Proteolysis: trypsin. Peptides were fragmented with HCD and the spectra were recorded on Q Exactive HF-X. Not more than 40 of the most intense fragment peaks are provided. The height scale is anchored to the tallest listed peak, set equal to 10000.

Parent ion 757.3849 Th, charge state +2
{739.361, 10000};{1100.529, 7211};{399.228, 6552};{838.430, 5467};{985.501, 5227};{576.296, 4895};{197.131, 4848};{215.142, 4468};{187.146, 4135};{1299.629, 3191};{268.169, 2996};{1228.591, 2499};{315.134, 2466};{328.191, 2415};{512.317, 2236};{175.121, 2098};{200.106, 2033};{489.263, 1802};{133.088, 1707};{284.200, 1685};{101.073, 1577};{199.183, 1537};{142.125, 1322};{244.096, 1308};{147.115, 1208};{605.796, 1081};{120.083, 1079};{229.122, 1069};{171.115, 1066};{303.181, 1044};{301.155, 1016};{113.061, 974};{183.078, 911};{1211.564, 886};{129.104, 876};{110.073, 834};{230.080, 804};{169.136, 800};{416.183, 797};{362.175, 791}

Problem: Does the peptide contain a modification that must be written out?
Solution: Modifications to report: none.

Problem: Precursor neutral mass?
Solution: 1512.755 Da, found by subtracting 1.00728 from the m/z and multiplying the difference by 2.

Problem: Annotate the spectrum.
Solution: y1+ 175.121, y2+ 303.181, y3+ 489.263, y4+ 576.296, y5+ 739.361, y6+ 838.430, y7+ 985.501, y8+ 1100.529, y9+ 1228.591, y10+ 1299.629, b2+ 215.142, y9-NH3+ 1211.564, y9-H2O++ 605.796, b2-H2O+ 197.131, b3-H2O+ 268.169, a2+ 187.146, AQ internal 200.106, QD internal 244.096, TAQ internal 301.155, AQD internal 315.134, DFV internal 362.175, TAQD internal 416.183, immonium Q 101.073, immonium F 120.083

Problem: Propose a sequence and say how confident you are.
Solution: LTAQDFVYSWQR
Assignment confidence: almost certain
Other contenders: nothing close

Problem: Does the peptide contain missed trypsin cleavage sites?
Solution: The peptide contains none.

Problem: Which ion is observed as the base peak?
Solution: You are looking at y5+ at m/z 739.361, which corresponds to the last 5 residues (YSWQR), charge 1+.